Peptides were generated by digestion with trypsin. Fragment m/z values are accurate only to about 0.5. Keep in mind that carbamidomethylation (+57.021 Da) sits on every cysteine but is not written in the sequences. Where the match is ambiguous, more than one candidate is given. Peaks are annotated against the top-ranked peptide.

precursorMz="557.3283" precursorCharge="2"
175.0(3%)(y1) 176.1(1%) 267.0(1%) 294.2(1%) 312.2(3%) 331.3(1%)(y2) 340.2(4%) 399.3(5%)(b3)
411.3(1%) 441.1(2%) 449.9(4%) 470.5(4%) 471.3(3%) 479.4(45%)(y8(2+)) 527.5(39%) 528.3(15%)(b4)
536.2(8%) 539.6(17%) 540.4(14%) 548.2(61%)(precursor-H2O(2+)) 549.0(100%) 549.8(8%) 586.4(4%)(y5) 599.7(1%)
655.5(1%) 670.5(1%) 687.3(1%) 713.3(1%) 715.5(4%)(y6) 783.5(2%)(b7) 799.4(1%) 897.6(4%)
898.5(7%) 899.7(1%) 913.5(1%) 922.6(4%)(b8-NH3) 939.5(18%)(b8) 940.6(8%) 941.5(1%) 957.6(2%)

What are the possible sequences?
#1 RLEEAALRR: 0.99

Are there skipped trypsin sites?
Uncut after R1 and R8; total 2.